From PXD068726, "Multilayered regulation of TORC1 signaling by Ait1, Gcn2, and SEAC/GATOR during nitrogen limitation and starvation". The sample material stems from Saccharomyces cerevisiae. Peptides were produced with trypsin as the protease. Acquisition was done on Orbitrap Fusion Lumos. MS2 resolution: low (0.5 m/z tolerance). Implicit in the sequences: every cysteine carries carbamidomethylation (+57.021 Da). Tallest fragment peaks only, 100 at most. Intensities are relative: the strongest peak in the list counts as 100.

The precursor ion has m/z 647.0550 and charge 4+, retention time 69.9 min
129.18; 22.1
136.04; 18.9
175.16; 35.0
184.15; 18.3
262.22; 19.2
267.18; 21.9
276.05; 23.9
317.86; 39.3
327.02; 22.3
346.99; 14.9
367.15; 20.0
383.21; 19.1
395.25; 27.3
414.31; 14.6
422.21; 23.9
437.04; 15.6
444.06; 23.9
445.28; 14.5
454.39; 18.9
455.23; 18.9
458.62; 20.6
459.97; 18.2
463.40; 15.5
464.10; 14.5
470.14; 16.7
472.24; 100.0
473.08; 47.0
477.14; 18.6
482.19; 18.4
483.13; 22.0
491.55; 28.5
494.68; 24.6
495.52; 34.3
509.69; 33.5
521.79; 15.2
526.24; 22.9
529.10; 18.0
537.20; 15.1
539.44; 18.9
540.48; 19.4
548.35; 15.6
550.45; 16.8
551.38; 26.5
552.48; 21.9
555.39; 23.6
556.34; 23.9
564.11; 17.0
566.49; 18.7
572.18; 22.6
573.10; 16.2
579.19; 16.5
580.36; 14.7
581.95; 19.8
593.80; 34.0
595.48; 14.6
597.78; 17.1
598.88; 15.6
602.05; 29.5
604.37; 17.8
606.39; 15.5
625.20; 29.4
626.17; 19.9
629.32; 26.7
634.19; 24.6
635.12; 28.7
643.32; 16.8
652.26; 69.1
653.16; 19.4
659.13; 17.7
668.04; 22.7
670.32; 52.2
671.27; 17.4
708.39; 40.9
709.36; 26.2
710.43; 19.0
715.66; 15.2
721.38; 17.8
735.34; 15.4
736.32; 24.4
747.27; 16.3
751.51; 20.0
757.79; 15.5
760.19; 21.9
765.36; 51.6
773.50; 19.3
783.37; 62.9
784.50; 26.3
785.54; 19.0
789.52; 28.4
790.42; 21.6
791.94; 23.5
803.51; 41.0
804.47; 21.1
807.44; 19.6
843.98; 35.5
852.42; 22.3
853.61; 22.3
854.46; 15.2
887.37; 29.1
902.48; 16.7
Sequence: HSGISSTLVSANNDNNS(ph)PHTPVTR [55%]; alternatively HSGISSTLVSANNDNNSPHT(ph)PVTR [40%]
Source protein: Nucleoporin POM34 (POM34, Q12445)
Observed mass: 2584.191 Da
Interpreted peaks, taking the likeliest candidate: 175.16 is y1 | 395.25 is b4 | 472.24 is y4 | 482.19 is b5 | 556.34 is y5-NH3 | 652.26 is b7-H2O | 653.16 is b7-H2O 13C | 670.32 is b7 | 671.27 is b7 13C | 710.43 is y6 | 765.36 is b8-H2O | 773.50 is y13(2+) | 783.37 is b8 | 784.50 is b8 13C | 803.51 is y15-H3PO4(2+) | 807.44 is y7 | 852.42 is y15(2+)